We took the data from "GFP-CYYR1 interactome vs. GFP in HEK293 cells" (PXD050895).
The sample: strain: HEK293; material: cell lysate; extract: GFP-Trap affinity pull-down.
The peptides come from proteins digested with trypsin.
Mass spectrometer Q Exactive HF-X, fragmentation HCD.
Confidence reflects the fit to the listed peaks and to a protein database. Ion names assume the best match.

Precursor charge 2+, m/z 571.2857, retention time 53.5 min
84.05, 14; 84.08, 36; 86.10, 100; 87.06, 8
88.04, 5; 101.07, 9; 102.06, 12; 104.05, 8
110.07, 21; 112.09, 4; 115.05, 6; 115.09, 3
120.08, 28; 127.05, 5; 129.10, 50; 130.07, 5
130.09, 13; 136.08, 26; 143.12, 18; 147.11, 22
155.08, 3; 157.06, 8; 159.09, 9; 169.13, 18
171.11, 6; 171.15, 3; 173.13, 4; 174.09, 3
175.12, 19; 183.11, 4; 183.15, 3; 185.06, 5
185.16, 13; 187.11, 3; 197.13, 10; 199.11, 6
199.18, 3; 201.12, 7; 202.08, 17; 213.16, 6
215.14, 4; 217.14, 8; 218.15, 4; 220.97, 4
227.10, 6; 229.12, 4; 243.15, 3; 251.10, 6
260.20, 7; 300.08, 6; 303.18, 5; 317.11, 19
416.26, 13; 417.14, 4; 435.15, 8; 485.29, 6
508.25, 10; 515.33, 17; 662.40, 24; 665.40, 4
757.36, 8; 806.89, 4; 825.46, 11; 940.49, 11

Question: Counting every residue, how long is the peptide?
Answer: 9 residues long.

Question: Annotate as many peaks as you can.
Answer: 175.12 (y1 +R); 303.18 (y2 +Q); 416.26 (y3 +L); 515.33 (y4 +V); 662.40 (y5 +F); 825.46 (y6 +Y); 940.49 (y7 +D); 202.08 (b2 +SN); 317.11 (b3 +D); 185.06 (b2-NH3); 300.08 (b3-NH3); 174.09 (a2); 185.16 (internal VL-CO); 213.16 (internal VL); 84.05 (imm. Q-NH3); 86.10 (imm. L/I); 87.06 (imm. N); 88.04 (imm. D); 101.07 (imm. Q); 112.09 (imm. R-NH3); 120.08 (imm. F); 136.08 (imm. Y)

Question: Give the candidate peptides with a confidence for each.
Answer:
  SNDYFVLQR, probability 99%

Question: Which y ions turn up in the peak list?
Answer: y1, y2, y3, y4, y5, y6 and y7.

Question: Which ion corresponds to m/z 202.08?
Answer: The signal at m/z 202.08 is annotated b2: the first 2 residues (SN), charge 1+.